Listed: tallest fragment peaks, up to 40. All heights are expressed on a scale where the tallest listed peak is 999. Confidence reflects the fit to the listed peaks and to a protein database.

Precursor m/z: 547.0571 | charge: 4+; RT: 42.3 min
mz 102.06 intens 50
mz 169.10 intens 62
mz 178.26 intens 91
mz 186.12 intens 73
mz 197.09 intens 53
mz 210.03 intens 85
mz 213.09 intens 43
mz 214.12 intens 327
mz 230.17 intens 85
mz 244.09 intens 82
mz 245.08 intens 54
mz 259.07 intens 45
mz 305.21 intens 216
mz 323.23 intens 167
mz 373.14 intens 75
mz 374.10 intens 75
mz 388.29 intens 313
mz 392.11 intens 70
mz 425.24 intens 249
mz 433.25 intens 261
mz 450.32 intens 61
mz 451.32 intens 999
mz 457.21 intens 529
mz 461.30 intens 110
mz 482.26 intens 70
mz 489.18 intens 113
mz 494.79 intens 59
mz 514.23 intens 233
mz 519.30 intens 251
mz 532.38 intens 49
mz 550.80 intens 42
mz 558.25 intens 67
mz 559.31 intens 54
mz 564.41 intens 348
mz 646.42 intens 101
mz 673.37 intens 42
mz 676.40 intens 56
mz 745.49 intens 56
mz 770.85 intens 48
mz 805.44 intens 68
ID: VNVK[TMTpro]NEEIDEM[Oxidation]IK[TMTpro]
Assignment confidence: almost certain, 99%
PTMs: a TMTpro tag on K4, oxidation on M11 and a TMTpro tag on K13
Elemental formula: C82[13C]14H163N19[15N]4O31S
Monoisotopic mass: 2184.1957 Da
Backbone bonds with an ion: 7 of 12
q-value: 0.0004
Taxon: Mus musculus
Precursor neutral mass: 2184.199 Da
Residues whose order the peaks leave open: V1-N2, V3-K4, N5-E6, I8-D9, E10-M11
Annotated peaks: {"451.32": "y(1)+", "564.41": "y(2)+", "214.12": "b(2)+", "745.49": "b(4)+", "494.79": "b(6)++", "559.31": "b(7)++", "673.37": "b(9)++", "197.09": "b(2)-NH3+", "550.80": "b(7)-NH3++", "186.12": "a(2)+", "373.14": "internal-NEE", "374.10": "internal-DEM[Oxidation]-H2O", "392.11": "internal-DEM[Oxidation]", "646.42": "internal-NVK[TMTpro]", "676.40": "internal-K[TMTpro]NE", "805.44": "internal-K[TMTpro]NEE", "102.06": "immonium E", "305.21": "intact tag"}

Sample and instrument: This sample is of Mus musculus origin. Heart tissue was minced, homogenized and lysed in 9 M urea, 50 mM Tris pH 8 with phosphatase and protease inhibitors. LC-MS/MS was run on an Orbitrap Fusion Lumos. Sample conditions: material: heart. The protease here was trypsin. Which instrument and fragmentation? Orbitrap Fusion Lumos and HCD.